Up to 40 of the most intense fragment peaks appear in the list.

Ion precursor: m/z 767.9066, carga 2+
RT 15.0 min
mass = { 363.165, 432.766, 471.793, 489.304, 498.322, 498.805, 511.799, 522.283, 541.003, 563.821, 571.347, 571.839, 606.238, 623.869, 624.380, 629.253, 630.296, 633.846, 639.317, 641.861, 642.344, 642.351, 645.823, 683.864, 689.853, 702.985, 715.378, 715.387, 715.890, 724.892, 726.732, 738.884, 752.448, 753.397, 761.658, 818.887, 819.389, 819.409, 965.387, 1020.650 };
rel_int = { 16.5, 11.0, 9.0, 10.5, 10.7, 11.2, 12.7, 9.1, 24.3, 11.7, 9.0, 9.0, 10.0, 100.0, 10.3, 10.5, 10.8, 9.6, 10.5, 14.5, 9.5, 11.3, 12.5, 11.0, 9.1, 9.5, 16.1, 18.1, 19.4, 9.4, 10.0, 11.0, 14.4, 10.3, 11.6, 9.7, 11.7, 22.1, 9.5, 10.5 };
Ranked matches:
* (ac)-MDPKDRKKIQFS (90%)
Molecular formula: C67H111N19O20S
Calculated mass: 1533.7973 Da
Precursor mass error: +0.8 ppm
Precursor neutral mass: 1533.799 Da
Order not fixed by the main ion series: M1-D2, P3-D5, R6-Q10
Identified fragments:
363.17,y3-H2O
623.87,y10^2
629.25,b5
641.86,b10^2
715.39,b11^2
715.89,b11^2+i

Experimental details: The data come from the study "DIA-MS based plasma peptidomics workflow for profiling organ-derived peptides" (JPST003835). Sample from Mus musculus. Conditions of this sample: material: cerebellum; extract: endogenous peptide extract. Digestion: none; peptides measured without protease treatment. Mass spectrometer used: timsTOF HT.